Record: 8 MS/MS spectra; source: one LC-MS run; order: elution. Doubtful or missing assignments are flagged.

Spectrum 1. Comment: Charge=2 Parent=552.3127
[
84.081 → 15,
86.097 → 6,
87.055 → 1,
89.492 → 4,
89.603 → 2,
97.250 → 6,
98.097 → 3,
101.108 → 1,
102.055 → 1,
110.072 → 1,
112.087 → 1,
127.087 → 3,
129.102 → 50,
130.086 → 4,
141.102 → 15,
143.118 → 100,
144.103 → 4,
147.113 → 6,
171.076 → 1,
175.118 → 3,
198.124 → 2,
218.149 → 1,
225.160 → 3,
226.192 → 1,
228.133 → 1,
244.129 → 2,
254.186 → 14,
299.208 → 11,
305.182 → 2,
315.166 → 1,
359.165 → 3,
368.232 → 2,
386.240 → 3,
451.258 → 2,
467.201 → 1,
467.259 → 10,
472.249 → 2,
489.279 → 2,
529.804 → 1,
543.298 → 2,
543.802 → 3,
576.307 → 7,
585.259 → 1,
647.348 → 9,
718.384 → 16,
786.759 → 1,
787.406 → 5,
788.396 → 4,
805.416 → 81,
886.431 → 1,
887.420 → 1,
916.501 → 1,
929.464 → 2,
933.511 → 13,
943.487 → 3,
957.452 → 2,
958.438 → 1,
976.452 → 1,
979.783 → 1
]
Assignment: (+57.02)-LKSAASLNSR
Match confidence: probable, 85%
Other possibilities: something else (outside chance, 15%)
PTMs: carbamidomethylation on the N-terminus
Theoretical neutral mass: 1102.6095 Da
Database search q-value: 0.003
Source protein: Serine protease 1 (PRSS1, P00760)
Residues: 113-122
Observed mass: 1102.611 Da
Stretches of unproven order: L7-S9
Fragment matches:
Imm-K-NH3: 84.081
Imm-L/I: 86.097
Imm-N: 87.055
Imm-K: 101.108
Imm-R-NH3: 112.087
a1: 143.118
y1: 175.118
int. LN: 228.133
b2: 299.208
int. SLN: 315.166
y3-NH3: 359.165
b3-H2O: 368.232
b3: 386.240
y9^2: 467.259
y4-NH3: 472.249
y4: 489.279
prec-NH3^2: 543.802
y5: 576.307
y6: 647.348
y7: 718.384
y8-H2O: 787.406
y8-NH3: 788.396
y8: 805.416
y9: 933.511

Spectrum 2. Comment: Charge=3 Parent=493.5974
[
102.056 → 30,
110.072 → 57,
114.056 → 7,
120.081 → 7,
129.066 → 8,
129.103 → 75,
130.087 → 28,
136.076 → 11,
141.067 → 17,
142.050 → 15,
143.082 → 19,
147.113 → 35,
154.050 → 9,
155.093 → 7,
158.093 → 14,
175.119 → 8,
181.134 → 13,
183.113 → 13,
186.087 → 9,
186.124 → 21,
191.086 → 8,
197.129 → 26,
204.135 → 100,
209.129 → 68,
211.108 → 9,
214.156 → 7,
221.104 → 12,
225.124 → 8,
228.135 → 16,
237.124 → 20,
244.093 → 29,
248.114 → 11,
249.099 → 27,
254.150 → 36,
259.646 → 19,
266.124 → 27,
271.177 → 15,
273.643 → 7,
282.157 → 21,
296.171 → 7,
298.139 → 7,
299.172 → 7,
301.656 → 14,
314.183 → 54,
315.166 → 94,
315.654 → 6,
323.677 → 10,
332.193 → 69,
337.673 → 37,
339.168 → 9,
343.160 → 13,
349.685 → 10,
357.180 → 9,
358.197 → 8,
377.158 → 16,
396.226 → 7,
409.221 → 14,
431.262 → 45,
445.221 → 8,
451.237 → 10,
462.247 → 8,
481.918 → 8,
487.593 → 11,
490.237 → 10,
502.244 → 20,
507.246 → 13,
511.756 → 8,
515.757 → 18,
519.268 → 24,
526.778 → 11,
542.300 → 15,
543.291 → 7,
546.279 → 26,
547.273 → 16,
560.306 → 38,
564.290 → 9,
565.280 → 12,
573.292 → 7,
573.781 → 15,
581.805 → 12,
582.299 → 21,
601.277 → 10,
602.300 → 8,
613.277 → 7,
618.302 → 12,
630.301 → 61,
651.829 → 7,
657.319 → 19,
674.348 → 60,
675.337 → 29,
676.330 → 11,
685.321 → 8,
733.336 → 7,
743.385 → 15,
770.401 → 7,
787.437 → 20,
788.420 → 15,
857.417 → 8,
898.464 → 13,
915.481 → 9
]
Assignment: (+57.02)-QLQHQLNEVQGK
Match confidence: probable, 85%
Other possibilities: something else (outside chance, 15%)
PTMs: carbamidomethylation on the N-terminus
Theoretical neutral mass: 1477.7637 Da
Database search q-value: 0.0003
Source protein: Myosin heavy chain isoform L (Mhc, A0A1B1NJ80)
Residues: 1258-1269
Observed mass: 1477.770 Da
Stretches of unproven order: none
Fragment matches:
Imm-E: 102.056
Imm-H: 110.072
y1-H2O: 129.103
y1-NH3: 130.087
y1: 147.113
a1: 158.093
b1: 186.087
y2-H2O: 186.124
y2: 204.135
int. LN: 228.135
int. NE: 244.093
int. QH: 266.124
a2: 271.177
b4-H2O^2: 273.643
b2: 299.172
y3-H2O: 314.183
y3-NH3: 315.166
y3: 332.193
int. LNE-H2O: 339.168
int. NEV: 343.160
int. LNE: 357.180
b3-H2O: 409.221
y4: 431.262
b7-H2O^2: 451.237
prec-H2O^3: 487.593
b8-H2O^2: 515.757
y9^2: 526.778
y5-H2O: 542.300
b4-H2O: 546.279
y5: 560.306
b4: 564.290
y10-H2O^2: 581.805
y10-NH3^2: 582.299
y6-NH3: 657.319
y6: 674.348
y7-NH3: 770.401
y7: 787.437
y8-NH3: 898.464

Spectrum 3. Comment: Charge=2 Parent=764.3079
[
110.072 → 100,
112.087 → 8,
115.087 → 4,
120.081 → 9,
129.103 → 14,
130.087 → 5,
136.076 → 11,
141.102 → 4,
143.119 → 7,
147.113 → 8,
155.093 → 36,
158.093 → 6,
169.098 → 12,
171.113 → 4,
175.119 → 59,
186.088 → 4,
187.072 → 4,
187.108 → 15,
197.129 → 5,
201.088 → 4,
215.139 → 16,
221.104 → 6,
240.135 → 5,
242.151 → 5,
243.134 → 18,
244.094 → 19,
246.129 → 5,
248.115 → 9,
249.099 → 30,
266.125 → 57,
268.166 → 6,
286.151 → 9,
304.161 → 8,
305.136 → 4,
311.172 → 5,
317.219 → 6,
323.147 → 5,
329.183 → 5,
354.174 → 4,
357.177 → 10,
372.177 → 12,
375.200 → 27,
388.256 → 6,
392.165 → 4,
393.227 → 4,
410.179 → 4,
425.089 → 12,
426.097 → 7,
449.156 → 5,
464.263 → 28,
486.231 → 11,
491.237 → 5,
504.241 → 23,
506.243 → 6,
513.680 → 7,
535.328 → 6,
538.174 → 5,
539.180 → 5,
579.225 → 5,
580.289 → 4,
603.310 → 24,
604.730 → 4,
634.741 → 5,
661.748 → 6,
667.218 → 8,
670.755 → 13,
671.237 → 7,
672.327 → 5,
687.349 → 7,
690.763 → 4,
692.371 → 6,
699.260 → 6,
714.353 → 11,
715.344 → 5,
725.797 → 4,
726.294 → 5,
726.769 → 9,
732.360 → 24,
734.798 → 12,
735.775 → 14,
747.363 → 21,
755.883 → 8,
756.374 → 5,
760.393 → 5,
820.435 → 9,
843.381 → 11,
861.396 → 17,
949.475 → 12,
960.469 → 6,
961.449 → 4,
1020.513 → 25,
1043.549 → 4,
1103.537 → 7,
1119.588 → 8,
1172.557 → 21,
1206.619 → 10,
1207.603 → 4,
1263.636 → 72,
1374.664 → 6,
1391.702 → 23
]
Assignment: IEELEEEVEAER + an iron(III) ion in place of three protons (+52.911 Da) (site open)
Match confidence: probable, 90%
Other possibilities: none
Observed mass: 1526.601 Da
Fragment matches:
Imm-R-NH3: 112.087
y1-NH3: 158.093
y1: 175.119
a2: 215.139
b2: 243.134
y2-H2O: 286.151
y2: 304.161
int. LEE: 372.177
y3: 375.200
b3: 425.089
y4-H2O: 486.231
y4: 504.241
b4: 538.174
y5: 603.310
b5: 667.218
y11-NH3^2: 699.260
y6-H2O: 714.353
y6: 732.360
y7-H2O: 843.381
y7: 861.396
y9: 1103.537

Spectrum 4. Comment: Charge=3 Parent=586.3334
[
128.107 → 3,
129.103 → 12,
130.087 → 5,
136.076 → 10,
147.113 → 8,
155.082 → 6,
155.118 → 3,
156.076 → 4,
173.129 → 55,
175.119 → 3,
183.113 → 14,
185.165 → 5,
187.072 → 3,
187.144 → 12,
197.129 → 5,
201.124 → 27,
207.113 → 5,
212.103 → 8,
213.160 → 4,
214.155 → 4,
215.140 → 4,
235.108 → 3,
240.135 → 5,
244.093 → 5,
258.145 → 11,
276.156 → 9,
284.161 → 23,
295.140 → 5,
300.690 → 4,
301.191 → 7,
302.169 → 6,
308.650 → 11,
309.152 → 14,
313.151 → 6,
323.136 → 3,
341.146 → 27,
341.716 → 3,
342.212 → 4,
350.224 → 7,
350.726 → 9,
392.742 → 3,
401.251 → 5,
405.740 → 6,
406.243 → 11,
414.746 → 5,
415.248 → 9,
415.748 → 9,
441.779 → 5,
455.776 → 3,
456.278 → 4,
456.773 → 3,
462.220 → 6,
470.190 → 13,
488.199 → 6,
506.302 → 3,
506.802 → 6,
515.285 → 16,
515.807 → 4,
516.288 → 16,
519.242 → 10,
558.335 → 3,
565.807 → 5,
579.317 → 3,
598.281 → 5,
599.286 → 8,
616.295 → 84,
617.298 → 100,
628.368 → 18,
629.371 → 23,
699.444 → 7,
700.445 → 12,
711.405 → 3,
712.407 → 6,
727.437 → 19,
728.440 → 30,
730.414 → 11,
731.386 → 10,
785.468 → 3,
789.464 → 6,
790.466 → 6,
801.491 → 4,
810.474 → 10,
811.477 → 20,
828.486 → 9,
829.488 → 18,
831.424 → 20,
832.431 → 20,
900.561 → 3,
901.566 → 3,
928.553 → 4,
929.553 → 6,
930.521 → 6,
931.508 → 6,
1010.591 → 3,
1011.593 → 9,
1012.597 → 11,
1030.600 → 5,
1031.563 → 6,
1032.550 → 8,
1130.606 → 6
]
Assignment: ATK(+42.05)GDLVTVTLPGGEEK
Match confidence: uncertain, 55%
Other possibilities: something else (uncertain, 45%)
Observed mass: 1755.978 Da
Fragment matches:
y1-H2O: 129.103
y1-NH3: 130.087
y1: 147.113
b2-H2O: 155.082
int. PGG: 212.103
int. GGE: 244.093
b5^2: 258.145
y2: 276.156
int. TVT-H2O: 284.161
int. TVT: 302.169
y6^2: 308.650
int. PGGE: 341.146
b8-H2O^2: 405.740
b8^2: 414.746
y4: 462.220
int. PGGEE: 470.190
b5: 515.285
y5: 519.242
y6-H2O: 598.281
y6: 616.295
b6: 628.368
a7: 699.444
b7: 727.437
b8-H2O: 810.474
b8: 828.486
b10-H2O: 1010.591

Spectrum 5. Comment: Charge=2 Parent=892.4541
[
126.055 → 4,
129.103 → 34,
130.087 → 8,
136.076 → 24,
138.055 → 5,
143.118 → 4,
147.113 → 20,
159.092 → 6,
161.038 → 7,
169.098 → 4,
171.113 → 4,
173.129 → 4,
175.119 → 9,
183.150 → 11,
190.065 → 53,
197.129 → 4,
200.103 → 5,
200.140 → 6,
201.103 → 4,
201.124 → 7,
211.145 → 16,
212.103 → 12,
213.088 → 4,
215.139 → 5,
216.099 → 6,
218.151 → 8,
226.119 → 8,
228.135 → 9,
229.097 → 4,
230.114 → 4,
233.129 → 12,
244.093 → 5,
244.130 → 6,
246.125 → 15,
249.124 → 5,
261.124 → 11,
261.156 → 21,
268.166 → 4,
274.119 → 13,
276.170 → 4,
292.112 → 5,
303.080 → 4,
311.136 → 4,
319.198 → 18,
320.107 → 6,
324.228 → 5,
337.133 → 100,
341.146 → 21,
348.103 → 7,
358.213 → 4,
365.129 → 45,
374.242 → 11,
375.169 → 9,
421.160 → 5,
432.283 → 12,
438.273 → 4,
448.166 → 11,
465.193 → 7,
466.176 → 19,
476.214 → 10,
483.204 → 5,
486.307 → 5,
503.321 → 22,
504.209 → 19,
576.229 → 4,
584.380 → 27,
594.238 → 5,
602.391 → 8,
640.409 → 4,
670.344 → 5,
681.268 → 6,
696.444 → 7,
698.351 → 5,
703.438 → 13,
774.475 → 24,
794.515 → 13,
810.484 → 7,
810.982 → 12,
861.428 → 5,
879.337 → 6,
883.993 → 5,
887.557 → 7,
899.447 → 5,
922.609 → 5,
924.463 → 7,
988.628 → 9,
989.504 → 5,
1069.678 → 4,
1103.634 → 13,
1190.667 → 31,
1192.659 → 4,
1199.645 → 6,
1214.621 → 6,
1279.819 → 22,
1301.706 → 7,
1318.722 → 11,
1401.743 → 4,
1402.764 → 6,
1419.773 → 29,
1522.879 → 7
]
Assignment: (+57.02)-C(+57.02)FTQSDTIATVALTAK
Match confidence: favoured, 65%
Other possibilities: something else (outside chance, 35%)
Observed mass: 1782.894 Da
Fragment matches:
y1-H2O: 129.103
y1-NH3: 130.087
int. VA-CO: 143.118
y1: 147.113
int. VA: 171.113
a1: 190.065
int. TI-H2O: 197.129
y2-H2O: 200.140
y2-NH3: 201.124
int. TQ-H2O: 212.103
int. TI: 215.139
int. QS: 216.099
y2: 218.151
int. TQ: 230.114
int. FT: 249.124
y3: 319.198
a2: 337.133
b2: 365.129
y4: 432.283
b3-H2O: 448.166
b3: 466.176
y5: 503.321
b4-H2O: 576.229
y6-H2O: 584.380
b4: 594.238
y6: 602.391
b5: 681.268
y7: 703.438
y8: 774.475
b7-H2O: 879.337
y9: 887.557
y11: 1103.634
y12: 1190.667
y13-NH3: 1301.706
y13: 1318.722
y14: 1419.773

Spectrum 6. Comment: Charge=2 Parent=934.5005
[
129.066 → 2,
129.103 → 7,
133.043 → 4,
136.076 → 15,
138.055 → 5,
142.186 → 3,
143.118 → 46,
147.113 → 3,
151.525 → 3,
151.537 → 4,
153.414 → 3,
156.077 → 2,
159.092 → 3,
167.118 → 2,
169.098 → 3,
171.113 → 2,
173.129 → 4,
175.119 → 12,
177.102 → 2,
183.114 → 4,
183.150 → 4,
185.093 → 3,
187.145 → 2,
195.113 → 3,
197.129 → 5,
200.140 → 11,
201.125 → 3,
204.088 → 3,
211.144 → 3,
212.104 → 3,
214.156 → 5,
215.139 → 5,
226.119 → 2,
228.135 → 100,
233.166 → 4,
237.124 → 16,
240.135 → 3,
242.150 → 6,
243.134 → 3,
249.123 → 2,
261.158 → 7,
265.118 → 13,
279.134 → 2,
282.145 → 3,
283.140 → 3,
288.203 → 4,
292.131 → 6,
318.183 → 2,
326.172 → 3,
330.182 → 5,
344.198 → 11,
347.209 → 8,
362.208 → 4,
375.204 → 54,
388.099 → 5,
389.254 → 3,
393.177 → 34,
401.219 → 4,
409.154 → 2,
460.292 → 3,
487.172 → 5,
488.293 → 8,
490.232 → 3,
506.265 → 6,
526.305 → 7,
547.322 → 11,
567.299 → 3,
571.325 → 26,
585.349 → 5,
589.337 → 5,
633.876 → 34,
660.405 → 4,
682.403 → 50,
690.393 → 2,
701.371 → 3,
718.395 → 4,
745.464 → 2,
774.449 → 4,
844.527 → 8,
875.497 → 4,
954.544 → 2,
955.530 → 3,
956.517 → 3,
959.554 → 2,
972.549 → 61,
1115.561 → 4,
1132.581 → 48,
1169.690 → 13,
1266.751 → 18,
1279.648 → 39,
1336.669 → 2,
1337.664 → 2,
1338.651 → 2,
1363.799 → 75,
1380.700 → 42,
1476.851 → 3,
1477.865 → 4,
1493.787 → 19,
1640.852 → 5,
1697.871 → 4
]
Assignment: (+57.02)-LGFLTFC(+57.02)PTNLGTTLR
Match confidence: favoured, 80%
Other possibilities: (+57.02)-LGFLTFC(+57.02)PTNLGTTIR (outside chance, 10%)
The sequence fits with Ile and with Leu.
Observed mass: 1866.986 Da
Fragment matches for the first candidate:
Imm-C(cam): 133.043
a1: 143.118
b1: 171.113
y1: 175.119
int. LT-CO: 187.145
int. LT-H2O: 197.129
a2: 200.140
int. LT: 215.139
b2: 228.135
int. FL-CO: 233.166
int. TF: 249.123
int. FL: 261.158
y2: 288.203
int. GFL: 318.183
int. FLT-H2O: 344.198
a3: 347.209
int. FLT: 362.208
b3: 375.204
y3: 389.254
int. TFC(+57.02): 409.154
a4: 460.292
b4: 488.293
y5: 547.322
b5-H2O: 571.325
b5: 589.337
y6: 660.405
b6-H2O: 718.395
y7: 774.449
y8: 875.497
y9-H2O: 954.544
y9-NH3: 955.530
y9: 972.549
y10-NH3: 1115.561
y10: 1132.581
y11: 1279.648
y12: 1380.700
y13: 1493.787
y14: 1640.852
y15: 1697.871

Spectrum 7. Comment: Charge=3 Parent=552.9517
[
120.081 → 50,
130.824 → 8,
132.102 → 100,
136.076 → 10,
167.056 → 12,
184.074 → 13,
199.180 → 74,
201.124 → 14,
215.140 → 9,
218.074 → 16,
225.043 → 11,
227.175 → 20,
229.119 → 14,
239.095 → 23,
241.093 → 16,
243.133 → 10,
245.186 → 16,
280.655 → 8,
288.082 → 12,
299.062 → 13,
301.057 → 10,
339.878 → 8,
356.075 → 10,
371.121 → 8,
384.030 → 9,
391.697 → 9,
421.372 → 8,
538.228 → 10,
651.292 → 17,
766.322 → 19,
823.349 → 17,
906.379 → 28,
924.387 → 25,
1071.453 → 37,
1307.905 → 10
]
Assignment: IIGDDLDSAFVELIL, carrying an aluminium ion in place of three protons (+23.958 Da) at an undetermined site
Match confidence: probable, 90%
Other possibilities: none
Source protein: Tropomyosin (P31816)
Residues: 269-283
Observed mass: 1655.833 Da
Fragment matches:
Imm-F: 120.081
y1: 132.102
a2: 199.180
int. DL-CO: 201.124
int. EL-CO: 215.140
b2: 227.175
int. DL: 229.119
int. EL: 243.133
y2: 245.186
b6: 651.292
b7: 766.322
b9-H2O: 906.379
b9: 924.387
b10: 1071.453

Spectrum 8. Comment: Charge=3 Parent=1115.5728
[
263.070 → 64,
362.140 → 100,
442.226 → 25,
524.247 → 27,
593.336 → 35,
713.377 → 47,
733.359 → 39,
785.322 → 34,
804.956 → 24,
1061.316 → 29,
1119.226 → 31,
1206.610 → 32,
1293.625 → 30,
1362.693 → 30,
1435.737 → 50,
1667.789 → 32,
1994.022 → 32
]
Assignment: DM(+15.99)VLPPLYEIYPELFITSDVIQQVYDAR at M+1
Match confidence: uncertain, 60%
Other possibilities: something else (uncertain, 40%)
Observed mass: 3343.697 Da (M+1 peak)
Fragment matches:
b2: 263.070
b3: 362.140
y4: 524.247
y6-H2O: 733.359
y10: 1206.610
y17: 1994.022

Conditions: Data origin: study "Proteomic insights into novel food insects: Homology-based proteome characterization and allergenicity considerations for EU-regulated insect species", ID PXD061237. Six edible insect species were profiled by nanoflow LC-MS/MS to build homology-based protein databases and detect allergens. The design compares species rather than treatments. The sample: material: dried whole insect powder. Protein digestion was performed with trypsin. Instrument = Q Exactive HF.